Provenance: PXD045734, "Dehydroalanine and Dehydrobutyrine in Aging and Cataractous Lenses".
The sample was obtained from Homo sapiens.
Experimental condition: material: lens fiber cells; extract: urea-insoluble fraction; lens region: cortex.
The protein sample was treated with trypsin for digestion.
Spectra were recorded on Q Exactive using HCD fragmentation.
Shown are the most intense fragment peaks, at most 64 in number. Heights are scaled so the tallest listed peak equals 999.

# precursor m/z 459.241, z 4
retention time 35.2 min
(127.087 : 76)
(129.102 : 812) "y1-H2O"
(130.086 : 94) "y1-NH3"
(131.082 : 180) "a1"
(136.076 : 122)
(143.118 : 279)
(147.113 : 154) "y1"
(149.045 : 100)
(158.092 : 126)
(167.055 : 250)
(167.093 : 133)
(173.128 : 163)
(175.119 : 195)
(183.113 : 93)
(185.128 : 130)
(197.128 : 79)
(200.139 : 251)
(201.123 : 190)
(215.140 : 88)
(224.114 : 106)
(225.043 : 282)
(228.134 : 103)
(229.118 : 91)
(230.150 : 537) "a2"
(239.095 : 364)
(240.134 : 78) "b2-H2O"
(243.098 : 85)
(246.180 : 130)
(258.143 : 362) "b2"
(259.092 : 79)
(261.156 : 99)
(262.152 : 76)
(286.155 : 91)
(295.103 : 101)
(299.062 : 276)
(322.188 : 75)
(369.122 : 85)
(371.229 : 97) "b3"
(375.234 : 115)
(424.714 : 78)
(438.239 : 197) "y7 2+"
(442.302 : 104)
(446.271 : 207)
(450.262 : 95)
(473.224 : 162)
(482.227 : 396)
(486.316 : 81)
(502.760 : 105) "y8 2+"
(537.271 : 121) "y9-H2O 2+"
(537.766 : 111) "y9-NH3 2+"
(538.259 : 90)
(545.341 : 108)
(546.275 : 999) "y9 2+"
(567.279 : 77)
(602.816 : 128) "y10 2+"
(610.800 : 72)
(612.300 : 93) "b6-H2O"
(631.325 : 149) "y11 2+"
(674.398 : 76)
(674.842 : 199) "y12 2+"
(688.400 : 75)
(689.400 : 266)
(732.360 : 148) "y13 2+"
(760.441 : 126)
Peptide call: [Carbamidomethyl]-TVLDSGISEVRSDRDK [60%] or anything else [40%]
Observed mass: 1832.935 Da